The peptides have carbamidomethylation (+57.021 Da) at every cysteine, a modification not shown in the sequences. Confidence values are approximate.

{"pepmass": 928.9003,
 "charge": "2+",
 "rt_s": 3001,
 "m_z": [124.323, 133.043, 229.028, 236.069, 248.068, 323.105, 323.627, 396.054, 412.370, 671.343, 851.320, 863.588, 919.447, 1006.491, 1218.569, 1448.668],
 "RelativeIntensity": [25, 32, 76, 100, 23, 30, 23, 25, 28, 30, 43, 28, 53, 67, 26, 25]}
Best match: KELAGGDFTSPDASASSCG - 90%
Modified residues: only the fixed ones; Theoretical neutral mass: 1855.7894 Da; Error: -1.8 ppm; Share of listed intensity explained: 60%; Cleavages seen: 6 of 18; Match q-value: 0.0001; Taxon: Homo sapiens; Measured neutral mass: 1855.786 Da; Residues whose order the peaks leave open: K1-D7, F8-T9, P11-D12, A13-S16, C18-G19
Marked peaks: 236.07 (y2 +CG); 323.11 (y3 +S); 851.32 (y9); 671.34 (b7); 919.45 (b9 +FT); 1006.49 (b10 +S); 1218.57 (b12 +PD); 133.04 (Imm-C(cam))

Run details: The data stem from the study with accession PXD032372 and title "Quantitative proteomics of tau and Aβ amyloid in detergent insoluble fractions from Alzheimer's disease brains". Taxonomy: Homo sapiens. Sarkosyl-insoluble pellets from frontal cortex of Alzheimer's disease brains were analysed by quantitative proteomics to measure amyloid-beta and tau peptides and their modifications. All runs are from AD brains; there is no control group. Sample conditions: material: frontal cortex; clinical group: Alzheimer's disease. Enzyme used for proteolysis: Lys-N. How were the spectra acquired? On Orbitrap Eclipse, using HCD.